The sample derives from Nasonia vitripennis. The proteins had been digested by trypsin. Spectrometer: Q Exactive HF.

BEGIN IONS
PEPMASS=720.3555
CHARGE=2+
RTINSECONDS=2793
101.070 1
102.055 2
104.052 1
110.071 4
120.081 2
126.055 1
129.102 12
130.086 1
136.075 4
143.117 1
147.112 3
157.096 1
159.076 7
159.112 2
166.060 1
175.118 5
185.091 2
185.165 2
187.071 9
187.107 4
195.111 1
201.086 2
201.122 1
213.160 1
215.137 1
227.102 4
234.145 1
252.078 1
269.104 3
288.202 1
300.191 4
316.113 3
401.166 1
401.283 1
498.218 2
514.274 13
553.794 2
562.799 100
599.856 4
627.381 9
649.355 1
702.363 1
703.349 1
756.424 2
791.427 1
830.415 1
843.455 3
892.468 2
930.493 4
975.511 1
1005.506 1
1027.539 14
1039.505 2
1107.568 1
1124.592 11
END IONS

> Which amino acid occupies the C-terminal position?
Arginine, written R.

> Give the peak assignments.
175.12 -> y1, 288.20 -> y2, 401.28 -> y3, 627.38 -> y5, 756.42 -> y6, 843.46 -> y7, 930.49 -> y8, 1027.54 -> y9, 514.27 -> y9++, 1124.59 -> y10, 562.80 -> y10++, 187.07 -> b2, 316.11 -> b3, 1107.57 -> y10-NH3, 553.79 -> y10-H2O++, 159.08 -> a2, 157.10 -> internal PS-CO, 185.09 -> internal PS, 195.11 -> internal PP, 201.09 -> internal AE, 227.10 -> internal EP, 401.17 -> internal PSSE, 498.22 -> internal PPSSE, 102.06 -> immonium E

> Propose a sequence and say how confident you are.
1. DAEPPSSEPEIIR, probability 99%
Another precursor seems to contribute: SVLVM(ox)TAATSLNSK (2+, m/z 719.38): 147.11 -> y1, 187.11 -> b2, 234.15 -> y2, 300.19 -> b3, 791.43 -> y8, 892.47 -> y9, 1039.51 -> y10